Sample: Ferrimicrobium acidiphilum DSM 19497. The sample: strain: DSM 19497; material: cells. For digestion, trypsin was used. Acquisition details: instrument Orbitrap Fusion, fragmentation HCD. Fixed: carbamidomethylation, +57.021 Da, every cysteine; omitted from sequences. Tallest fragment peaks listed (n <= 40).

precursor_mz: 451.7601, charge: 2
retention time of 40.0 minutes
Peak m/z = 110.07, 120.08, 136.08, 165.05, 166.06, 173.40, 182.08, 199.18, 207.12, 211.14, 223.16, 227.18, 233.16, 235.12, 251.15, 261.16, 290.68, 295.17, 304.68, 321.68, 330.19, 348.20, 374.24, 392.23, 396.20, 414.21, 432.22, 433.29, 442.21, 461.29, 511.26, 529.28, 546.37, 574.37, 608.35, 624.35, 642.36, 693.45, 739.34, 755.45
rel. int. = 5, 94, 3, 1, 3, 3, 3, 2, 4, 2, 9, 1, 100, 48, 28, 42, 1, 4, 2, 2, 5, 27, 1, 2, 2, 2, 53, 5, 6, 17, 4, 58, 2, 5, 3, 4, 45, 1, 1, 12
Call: FLLPHLY (very high, 99%)
Modified residues: none
Precursor mass error: -0.6 ppm
From protein: Sulfoxide reductase catalytic subunit YedY (yedY2, A0A0D8FVU4)
Species: Ferrimicrobium acidiphilum
Neutral mass: 901.506 Da
Residues the ladder does not order: none
Explained peaks: y1 = 182.08 | y2 = 295.17 | y3 = 432.22 | y4 = 529.28 | y5 = 642.36 | y5++ = 321.68 | y6 = 755.45 | b2 = 261.16 | b3 = 374.24 | b5 = 608.35 | b5++ = 304.68 | y3-H2O = 414.21 | y4-H2O = 511.26 | a2 = 233.16 | int(LL-CO) = 199.18 | int(PH-CO) = 207.12 | int(LP) = 211.14 | int(HL-CO) = 223.16 | int(LL) = 227.18 | int(PH) = 235.12 | int(HL) = 251.15 | int(LPH) = 348.20 | int(LLPH) = 461.29 | Imm-H = 110.07 | Imm-F = 120.08 | Imm-Y = 136.08